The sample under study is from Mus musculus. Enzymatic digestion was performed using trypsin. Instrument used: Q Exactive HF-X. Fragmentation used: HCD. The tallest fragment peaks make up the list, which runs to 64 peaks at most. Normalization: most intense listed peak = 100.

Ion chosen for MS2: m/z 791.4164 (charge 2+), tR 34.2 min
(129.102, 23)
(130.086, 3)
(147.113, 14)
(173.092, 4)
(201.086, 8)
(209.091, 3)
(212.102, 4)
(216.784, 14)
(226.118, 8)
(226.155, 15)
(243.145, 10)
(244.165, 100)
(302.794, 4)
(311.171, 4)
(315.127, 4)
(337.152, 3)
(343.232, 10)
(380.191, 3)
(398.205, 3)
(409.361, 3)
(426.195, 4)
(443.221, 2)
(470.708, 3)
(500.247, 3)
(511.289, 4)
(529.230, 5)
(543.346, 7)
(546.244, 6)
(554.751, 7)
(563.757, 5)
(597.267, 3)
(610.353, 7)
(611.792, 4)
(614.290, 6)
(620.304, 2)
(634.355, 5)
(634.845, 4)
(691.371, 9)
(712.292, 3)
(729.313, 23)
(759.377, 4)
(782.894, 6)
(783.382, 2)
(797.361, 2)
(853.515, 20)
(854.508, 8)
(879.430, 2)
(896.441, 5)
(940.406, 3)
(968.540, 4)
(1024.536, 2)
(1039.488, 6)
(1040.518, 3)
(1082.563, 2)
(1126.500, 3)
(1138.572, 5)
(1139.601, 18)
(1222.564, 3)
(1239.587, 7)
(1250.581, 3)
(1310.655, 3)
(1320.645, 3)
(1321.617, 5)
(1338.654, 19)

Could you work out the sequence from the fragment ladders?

The precursor ion (m/z 791.4164, charge 2+) has a neutral mass of 1580.818 Da.

Reading the y ions from the C-terminus, with water plus a proton (19.018) as the start:
y1 147.113: +128.095 = K
y2 244.165: +97.052 = P
y3 343.232: +99.067 = V
y5 543.346: +200.114 = a gap consistent with L/I + S, or T + V
y? 853.515: +310.169 = a gap of unknown composition
y? 968.540: +115.025 = D
y? 1082.563: +114.023 = N
y? 1139.601: +57.038 = G
End of the y ladder to MH+: 442.22 = a gap of unknown composition

b ladder, starting at 1.007 for a proton, read from the N-terminus:
b2 201.086: +200.079 = a gap consistent with A + E, or C + P
b3 315.127: +114.041 = N
b4 443.221: +128.094 = K
b5 500.247: +57.026 = G
b6 614.290: +114.043 = N
b7 729.313: +115.023 = D
b9 940.406: +211.093 = a gap consistent with N + P
b10 1039.488: +99.082 = V
b11 1126.500: +87.012 = S
b12 1239.587: +113.087 = L/I
b13 1338.654: +99.067 = V
What remains between the final b ion and the whole peptide (MH+, less water)? 225.16 = a gap consistent with K + P

Partial sequence: <200.079>NKGND<211.093>VSLVPK. Mass does not tell L from I, so L stands for either.

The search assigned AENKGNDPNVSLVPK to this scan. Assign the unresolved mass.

AE weighs 200.080, for the gap of 200.079.
PN weighs 211.096, for the gap of 211.093.
Total: 1580.816 Da calculated, 1580.818 Da from the precursor.

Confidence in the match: 0.99
What each peak is:
  147.113 y1
  244.165 y2
  343.232 y3
  543.346 y5
  853.515 y8
  968.540 y9
  1082.563 y10
  1139.601 y11
  634.355 y12^2
  691.371 y13^2
  201.086 b2
  315.127 b3
  443.221 b4
  500.247 b5
  614.290 b6
  729.313 b7
  940.406 b9
  470.708 b9^2
  1039.488 b10
  1126.500 b11
  563.757 b11^2
  1239.587 b12
  620.304 b12^2
  1338.654 b13
  129.102 y1-18
  130.086 y1-17
  226.155 y2-18
  426.195 b4-17
  597.267 b6-17
  712.292 b7-17
  554.751 b11-18^2
  1222.564 b12-17
  611.792 b12-17^2
  1320.645 b13-18
  1321.617 b13-17
  173.092 a2
  782.894 prec-17^2
  212.102 internal PN
  243.145 internal NK
  311.171 internal PNV
  511.289 internal PNVSL
  610.353 internal PNVSLV